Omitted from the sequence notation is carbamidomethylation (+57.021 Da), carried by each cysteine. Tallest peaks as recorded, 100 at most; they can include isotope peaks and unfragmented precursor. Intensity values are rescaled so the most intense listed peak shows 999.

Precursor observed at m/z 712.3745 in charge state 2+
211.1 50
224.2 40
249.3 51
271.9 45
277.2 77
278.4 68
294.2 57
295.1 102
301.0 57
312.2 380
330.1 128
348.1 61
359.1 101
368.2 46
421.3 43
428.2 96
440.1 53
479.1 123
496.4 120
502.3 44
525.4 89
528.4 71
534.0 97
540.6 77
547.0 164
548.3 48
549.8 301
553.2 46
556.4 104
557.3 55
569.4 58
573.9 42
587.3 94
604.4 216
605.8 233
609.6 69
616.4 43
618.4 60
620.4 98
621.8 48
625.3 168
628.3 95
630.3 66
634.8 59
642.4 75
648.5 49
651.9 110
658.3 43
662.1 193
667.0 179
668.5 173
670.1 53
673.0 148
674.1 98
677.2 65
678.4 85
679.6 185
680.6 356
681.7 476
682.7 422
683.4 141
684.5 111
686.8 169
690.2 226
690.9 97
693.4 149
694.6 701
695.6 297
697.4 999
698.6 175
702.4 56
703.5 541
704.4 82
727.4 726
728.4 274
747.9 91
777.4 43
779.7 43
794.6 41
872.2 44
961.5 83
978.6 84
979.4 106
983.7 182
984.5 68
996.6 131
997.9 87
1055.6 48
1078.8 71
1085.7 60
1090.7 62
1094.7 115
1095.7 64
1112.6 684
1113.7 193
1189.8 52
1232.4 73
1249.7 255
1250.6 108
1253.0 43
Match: TVARPSDQKEHR (near certain)
Explained intensity: 37%
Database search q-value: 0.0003
Protein: Large ribosomal subunit protein uL6 (rplF, P46898)
Position in protein: 52-63
Protein's organism: Bacillus subtilis
Observed mass: 1422.734 Da
Cleavage: one end was not made by the enzyme
Order not fixed by the main ion series: V2-R4, S6-D7
Assignments: 312.2 -> y2, 569.4 -> y4, 697.4 -> y5, 996.6 -> y8, 662.1 -> y11²⁺, 428.2 -> b4, 525.4 -> b5, 727.4 -> b7, 983.7 -> b9, 1112.6 -> b10, 1249.7 -> b11, 625.3 -> b11²⁺, 294.2 -> y2-H2O, 703.5 -> p-H2O²⁺, 698.6 -> y5+i, 728.4 -> b7+i, 1113.7 -> b10+i, 1250.6 -> b11+i

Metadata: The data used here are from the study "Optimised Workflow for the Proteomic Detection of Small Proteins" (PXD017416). Taxon: Bacillus subtilis subsp. subtilis str. 168. Digested with trypsin. MS/MS fragmentation: CID. Fragment masses are of low resolution, good to about 0.5 m/z.